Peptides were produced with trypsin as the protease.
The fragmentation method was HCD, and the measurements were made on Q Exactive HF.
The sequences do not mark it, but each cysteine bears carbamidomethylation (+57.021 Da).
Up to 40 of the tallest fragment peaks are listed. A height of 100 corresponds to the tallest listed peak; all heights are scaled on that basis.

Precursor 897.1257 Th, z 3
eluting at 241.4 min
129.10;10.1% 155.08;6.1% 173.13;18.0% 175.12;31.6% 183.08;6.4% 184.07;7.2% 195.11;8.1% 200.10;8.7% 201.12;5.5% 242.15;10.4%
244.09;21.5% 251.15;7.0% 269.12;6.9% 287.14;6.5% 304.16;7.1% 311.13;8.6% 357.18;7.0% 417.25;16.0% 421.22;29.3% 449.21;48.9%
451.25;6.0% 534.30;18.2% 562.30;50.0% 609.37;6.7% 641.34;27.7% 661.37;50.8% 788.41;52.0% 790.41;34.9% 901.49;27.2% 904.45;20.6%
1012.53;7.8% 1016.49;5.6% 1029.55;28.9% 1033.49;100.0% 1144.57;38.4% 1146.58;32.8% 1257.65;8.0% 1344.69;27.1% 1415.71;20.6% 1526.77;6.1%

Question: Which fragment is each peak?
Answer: y1 +R 175.12; y2 +E 304.16; y3 +L 417.25; y5 +SH 641.34; y6 +F 788.41; y7 +I 901.49; y7 2+ 451.25; y8 +Q 1029.55; y9 +D 1144.57; y10 +I 1257.65; y11 +S 1344.69; y12 +A 1415.71; b4 449.21; b5 +L 562.30; b6 +V 661.37; b7 +E 790.41; b8 +N 904.45; b9 +E 1033.49; b10 +I 1146.58; y2-NH3 287.14; y8-NH3 1012.53; y13-NH3 1526.77; b18-NH3 2+ 1016.49; a4 421.22; a5 534.30; internal SL-CO 173.13; internal QA 200.10; internal SL 201.12; internal IQ 242.15; internal EN 244.09; internal LH 251.15; internal NEI 357.18

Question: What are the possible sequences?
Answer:
1. (-17.03)-QSLHLVENEIQASIDQIFSHLER 99%

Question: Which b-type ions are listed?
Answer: b4, b5, b6, b7, b8, b9 and b10.